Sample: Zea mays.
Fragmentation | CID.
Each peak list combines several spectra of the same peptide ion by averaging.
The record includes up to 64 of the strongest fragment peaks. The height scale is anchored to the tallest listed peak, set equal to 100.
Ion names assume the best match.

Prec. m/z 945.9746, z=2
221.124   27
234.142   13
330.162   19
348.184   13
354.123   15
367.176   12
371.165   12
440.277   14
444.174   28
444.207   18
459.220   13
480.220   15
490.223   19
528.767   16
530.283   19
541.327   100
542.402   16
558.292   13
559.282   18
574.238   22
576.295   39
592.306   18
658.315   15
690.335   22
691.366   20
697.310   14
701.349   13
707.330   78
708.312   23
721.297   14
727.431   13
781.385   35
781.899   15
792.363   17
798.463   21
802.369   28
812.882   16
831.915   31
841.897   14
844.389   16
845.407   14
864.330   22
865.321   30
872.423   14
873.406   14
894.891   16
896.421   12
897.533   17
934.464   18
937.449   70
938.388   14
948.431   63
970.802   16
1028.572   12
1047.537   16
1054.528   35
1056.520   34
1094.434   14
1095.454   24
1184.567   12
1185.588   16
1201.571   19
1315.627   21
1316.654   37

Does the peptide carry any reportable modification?
None.

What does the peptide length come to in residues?
Peptide length = 16 residues.

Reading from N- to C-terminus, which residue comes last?
Lysine, i.e. K.

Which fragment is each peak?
{"234.142": "y2", "330.162": "b3", "348.184": "int TFV", "459.220": "b4-H2O", "480.220": "int HDLN", "558.292": "b5-H2O", "576.295": "b5", "592.306": "y5", "658.315": "y11^2+", "690.335": "b6", "707.330": "y6", "781.385": "y13^2+", "781.899": "y13^2+ isotope", "831.915": "y14^2+", "844.389": "y7", "934.464": "b8", "937.449": "prec-NH3^2+", "1047.537": "b9", "1054.528": "y9", "1315.627": "y11"}

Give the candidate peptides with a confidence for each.
LDTFVNFPIHDLNMSK (prob. 99%)

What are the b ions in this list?
b3, b5, b6, b8 and b9.

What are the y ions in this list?
y2, y5, y6, y7, y9, y11, y13 and y14.

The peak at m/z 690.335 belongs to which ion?
The annotation at m/z 690.335 is b6, which stands for the first 6 residues (LDTFVN), charge 1+.